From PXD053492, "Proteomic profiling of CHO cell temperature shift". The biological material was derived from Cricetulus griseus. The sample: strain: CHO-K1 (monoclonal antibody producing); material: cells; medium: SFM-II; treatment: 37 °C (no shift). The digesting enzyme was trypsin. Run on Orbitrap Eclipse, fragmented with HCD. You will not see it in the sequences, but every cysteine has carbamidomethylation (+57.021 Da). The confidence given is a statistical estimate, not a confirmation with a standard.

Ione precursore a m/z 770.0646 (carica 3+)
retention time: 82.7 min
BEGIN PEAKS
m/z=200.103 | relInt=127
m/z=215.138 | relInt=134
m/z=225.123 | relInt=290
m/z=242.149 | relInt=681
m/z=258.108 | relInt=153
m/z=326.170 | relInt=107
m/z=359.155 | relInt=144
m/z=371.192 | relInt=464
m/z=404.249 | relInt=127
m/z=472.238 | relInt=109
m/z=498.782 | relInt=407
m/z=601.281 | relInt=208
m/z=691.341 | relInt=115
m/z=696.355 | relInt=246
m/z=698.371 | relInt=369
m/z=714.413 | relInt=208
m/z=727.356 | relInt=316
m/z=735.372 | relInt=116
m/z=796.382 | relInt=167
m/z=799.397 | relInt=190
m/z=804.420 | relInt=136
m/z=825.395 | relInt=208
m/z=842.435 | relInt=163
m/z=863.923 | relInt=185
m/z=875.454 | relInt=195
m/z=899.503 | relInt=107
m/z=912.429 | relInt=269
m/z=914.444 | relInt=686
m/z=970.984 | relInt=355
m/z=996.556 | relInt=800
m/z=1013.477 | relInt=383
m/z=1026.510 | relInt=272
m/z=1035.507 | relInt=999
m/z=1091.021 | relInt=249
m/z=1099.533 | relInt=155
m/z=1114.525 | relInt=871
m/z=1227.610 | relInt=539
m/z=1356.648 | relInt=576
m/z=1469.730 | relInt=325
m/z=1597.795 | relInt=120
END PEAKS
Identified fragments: 899.503 (y9), 996.556 (y10), 498.782 (y10++), 200.103 (b2), 796.382 (b8), 1035.507 (b11-H2O)
Sequence: AQEDGPVVIGSTSAPGQGGILAQR, probability 60%
Neutral mass: 2307.172 Da